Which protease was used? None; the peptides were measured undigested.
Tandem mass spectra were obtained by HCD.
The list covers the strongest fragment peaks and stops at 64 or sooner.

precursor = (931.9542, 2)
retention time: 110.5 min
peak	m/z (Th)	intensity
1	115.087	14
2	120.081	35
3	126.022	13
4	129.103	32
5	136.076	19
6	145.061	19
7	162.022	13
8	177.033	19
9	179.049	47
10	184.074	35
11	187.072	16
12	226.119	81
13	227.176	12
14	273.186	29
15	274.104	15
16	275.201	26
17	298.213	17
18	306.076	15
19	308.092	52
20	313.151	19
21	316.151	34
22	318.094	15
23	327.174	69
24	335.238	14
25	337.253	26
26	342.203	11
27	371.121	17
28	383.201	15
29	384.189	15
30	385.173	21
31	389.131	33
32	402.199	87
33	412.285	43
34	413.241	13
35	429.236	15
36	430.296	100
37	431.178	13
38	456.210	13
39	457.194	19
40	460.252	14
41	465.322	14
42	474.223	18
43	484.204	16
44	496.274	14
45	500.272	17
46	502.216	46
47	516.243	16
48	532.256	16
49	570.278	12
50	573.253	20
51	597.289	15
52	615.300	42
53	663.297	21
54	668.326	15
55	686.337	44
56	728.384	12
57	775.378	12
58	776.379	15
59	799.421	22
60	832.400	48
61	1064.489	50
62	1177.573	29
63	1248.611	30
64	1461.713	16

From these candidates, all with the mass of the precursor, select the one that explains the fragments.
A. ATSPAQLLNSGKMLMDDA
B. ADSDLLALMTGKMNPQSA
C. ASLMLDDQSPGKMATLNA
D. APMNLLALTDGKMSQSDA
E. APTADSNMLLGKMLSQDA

It's B: ADSDLLALMTGKMNPQSA.

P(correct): 99%
Fragment ions: 187.072 is b2, 274.104 is b3, 298.213 is internal LLA, 313.151 is internal PQS, 316.151 is internal SDL, 318.094 is internal DSD, 342.203 is internal DLL, 371.121 is b4-H2O, 384.189 is y4-H2O, 385.173 is y4-NH3, 389.131 is b4, 402.199 is y4, 413.241 is internal DLLA, 429.236 is internal SDLL, 431.178 is internal DSDL, 474.223 is a5, 484.204 is b5-H2O, 502.216 is b5, 516.243 is y5, 597.289 is b6-H2O, 615.300 is b6, 668.326 is b7-H2O, 686.337 is b7, 775.378 is y7, 799.421 is b8, 832.400 is y8, 1064.489 is y10, 1177.573 is y11, 1248.611 is y12, 1461.713 is b14